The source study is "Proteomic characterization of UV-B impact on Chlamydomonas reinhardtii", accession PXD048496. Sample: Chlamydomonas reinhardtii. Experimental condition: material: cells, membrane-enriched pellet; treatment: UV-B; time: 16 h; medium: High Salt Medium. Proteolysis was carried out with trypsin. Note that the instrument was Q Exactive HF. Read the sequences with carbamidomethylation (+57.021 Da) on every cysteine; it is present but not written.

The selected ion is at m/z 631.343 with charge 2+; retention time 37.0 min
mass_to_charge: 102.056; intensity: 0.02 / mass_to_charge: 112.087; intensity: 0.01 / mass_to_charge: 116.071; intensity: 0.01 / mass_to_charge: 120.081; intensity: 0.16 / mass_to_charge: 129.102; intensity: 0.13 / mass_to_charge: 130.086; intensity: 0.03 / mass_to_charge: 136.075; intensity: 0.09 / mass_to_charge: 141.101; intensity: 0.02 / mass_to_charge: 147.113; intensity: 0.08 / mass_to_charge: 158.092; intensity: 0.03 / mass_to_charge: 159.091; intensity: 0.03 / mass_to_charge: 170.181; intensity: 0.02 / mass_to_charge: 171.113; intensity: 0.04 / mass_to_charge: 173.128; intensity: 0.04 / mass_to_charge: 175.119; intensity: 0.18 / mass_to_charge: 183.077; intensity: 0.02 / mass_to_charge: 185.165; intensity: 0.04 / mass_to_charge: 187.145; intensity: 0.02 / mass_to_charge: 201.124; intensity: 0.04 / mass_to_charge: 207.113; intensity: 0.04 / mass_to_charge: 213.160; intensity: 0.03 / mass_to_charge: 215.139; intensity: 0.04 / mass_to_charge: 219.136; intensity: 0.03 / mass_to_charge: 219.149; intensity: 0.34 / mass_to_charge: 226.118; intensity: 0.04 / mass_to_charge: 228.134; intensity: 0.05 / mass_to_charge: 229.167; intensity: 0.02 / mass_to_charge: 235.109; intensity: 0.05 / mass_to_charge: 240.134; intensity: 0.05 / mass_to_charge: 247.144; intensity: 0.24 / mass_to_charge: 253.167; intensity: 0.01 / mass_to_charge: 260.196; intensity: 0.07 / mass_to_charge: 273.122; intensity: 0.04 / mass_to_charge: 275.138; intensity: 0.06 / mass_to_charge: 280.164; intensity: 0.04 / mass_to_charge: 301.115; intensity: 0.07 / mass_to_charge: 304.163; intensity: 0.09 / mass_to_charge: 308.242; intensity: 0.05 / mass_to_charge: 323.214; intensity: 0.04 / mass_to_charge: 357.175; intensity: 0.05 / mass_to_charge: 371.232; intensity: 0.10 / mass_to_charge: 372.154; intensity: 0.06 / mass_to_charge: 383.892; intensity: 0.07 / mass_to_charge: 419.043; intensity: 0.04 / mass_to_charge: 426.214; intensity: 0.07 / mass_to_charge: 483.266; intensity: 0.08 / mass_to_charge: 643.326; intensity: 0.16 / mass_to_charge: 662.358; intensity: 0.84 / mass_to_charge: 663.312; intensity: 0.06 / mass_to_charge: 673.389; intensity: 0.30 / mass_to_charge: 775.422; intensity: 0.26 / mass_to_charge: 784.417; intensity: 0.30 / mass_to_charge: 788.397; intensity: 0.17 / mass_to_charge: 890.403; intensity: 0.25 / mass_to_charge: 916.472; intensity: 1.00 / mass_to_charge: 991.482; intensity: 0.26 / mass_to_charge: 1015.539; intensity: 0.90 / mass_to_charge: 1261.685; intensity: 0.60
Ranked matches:
- VFVDQGLDQLK: secure, 99%
PTMs: none
Bond coverage: 5 of 10
Protein match: Uncharacterized protein (CHLRE_10g444800v5, A8IHW6)
Location: 79-89
Stretches of unproven order: V1-F2, D4-Q5, G6-Q9
Fragment annotation: 120.08 imm F, 129.10 y1-18, 130.09 y1-17, 147.11 y1, 171.11 internal-GL, 219.15 a2, 247.14 b2, 260.20 y2, 301.12 internal-DQG, 357.18 internal-LDQ, 371.23 y3-17, 673.39 y6, 784.42 y7-17, 916.47 y8, 1015.54 y9, 1261.69 p